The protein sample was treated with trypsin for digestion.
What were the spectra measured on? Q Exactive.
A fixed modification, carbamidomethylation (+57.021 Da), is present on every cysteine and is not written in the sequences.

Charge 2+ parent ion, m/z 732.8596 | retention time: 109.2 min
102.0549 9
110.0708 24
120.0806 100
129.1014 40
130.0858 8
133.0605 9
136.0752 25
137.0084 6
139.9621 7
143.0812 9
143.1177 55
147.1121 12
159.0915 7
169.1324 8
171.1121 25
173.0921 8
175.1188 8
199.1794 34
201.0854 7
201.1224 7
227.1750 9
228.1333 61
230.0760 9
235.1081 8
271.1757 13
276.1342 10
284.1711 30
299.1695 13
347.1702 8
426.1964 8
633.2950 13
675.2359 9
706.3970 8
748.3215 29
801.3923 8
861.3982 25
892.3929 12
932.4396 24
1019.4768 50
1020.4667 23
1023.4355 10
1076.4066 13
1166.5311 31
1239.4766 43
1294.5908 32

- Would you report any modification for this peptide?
  None.

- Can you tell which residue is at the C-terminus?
  It is lysine (K).

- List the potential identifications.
  AVGAFSAIDSFDHK
Match probability: 99%
Alternatives: none

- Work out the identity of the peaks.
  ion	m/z
imm(H)	110.0708
imm(F)	120.0806
y1-H2O	129.1014
y1-NH3	130.0858
a2	143.1177
y1	147.1121
b2	171.1121
b3	228.1333
int. FS	235.1081
a4	271.1757
int. GAF	276.1342
y2	284.1711
b4	299.1695
y5	633.2950
y6	748.3215
y7	861.3982
y8	932.4396
y9	1019.4768
y10	1166.5311
y12	1294.5908

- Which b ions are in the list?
  b2, b3 and b4.

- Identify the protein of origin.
  Parvalbumin (PVALB, A0A5F7ZV53, Macaca mulatta), residues 15 to 28; the same sequence is also encoded elsewhere (other genes: 1).